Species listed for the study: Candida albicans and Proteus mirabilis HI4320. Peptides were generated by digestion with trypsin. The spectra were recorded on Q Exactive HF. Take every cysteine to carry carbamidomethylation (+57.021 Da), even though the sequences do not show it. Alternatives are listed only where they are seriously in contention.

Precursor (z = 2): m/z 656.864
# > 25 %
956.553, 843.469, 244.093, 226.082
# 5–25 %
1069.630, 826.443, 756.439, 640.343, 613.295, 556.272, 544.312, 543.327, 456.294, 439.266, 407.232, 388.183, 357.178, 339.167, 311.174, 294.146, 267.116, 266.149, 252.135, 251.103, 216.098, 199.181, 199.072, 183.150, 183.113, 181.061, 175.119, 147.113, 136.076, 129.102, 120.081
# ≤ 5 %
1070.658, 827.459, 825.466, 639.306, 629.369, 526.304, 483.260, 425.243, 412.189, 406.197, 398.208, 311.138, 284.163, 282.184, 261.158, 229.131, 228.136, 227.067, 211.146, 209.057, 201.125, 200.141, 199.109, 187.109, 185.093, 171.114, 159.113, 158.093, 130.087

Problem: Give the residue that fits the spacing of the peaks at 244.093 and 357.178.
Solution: A gap of 113.085 fits leucine or isoleucine (L/I), residue mass 113.084.

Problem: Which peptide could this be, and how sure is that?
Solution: ENLISVNSPIAR
Estimated probability: 0.99
Not ruled out: none found

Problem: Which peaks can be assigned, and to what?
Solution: 175.119 (y1), 456.294 (y4), 543.327 (y5), 756.439 (y7), 843.469 (y8), 956.553 (y9), 1069.630 (y10), 244.093 (b2), 357.178 (b3), 158.093 (y1-NH3), 229.131 (y2-NH3), 439.266 (y4-NH3), 526.304 (y5-NH3), 640.343 (y6-NH3), 825.466 (y8-H2O), 826.443 (y8-NH3), 226.082 (b2-H2O), 227.067 (b2-NH3), 339.167 (b3-H2O), 216.098 (a2), 159.113 (SV-CO internal), 183.113 (IS-H2O internal), 183.150 (PI-CO internal), 185.093 (SP internal), 187.109 (SV internal), 200.141 (NL-CO internal), 201.125 (IS internal), 211.146 (PI internal), 228.136 (NL internal), 282.184 (PIA internal), 388.183 (SVNS internal)

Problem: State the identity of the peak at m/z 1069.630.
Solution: m/z 1069.630 is assigned as y10, that is, the last 10 residues (LISVNSPIAR), charge 1+.